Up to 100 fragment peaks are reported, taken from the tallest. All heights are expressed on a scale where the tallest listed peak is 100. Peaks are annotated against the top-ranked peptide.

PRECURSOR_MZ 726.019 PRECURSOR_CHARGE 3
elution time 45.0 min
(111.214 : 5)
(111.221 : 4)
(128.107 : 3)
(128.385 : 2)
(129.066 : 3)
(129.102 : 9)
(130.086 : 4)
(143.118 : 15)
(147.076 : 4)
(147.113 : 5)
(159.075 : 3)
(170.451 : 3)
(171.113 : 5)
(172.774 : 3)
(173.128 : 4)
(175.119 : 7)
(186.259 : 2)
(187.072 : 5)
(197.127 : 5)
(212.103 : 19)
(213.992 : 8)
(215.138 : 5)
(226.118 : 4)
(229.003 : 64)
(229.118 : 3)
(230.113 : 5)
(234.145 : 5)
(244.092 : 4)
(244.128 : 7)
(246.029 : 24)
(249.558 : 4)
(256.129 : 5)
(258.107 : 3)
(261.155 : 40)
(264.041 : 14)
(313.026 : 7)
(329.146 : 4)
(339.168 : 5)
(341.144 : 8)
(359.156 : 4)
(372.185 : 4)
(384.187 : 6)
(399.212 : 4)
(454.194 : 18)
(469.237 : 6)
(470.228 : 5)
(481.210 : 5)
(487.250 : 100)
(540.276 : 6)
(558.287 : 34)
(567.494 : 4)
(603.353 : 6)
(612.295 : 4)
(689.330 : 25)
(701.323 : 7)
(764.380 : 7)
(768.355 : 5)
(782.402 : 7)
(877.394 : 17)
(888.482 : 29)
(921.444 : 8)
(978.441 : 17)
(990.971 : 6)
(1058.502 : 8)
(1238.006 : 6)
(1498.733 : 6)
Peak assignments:
mz,ion
129.102,y1-H2O
130.086,y1-NH3
143.118,internal LG-CO
147.076,a2
147.113,y1
159.075,internal GT
171.113,internal LG
212.103,internal TQ-H2O
229.118,internal DL
230.113,internal TQ
244.092,internal QD
244.128,y4++
256.129,internal PGT
261.155,y2
329.146,b4
341.144,internal PEN
372.185,y3-H2O
384.187,internal PGTQ
469.237,y4-H2O
470.228,y4-NH3
481.210,y9-NH3++
487.250,y4
540.276,y5-H2O
558.287,y5
612.295,internal PGTQDL
689.330,y6
768.355,b8-H2O
877.394,y8
978.441,y9
Best match: SSPGTQDLLGIQTGMMAPENK selected as M+1 (confidence 90%)
Modifications: none; Calculated mass: 2174.0348 Da; Cleavages seen: 8 of 20; Species: Homo sapiens; Order taken from the database: S1-G4, T5-Q12, G14-M15, P18-E19

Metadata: The biological material was derived from Homo sapiens. Proteins were cut into peptides with trypsin. The data were collected using HCD fragmentation.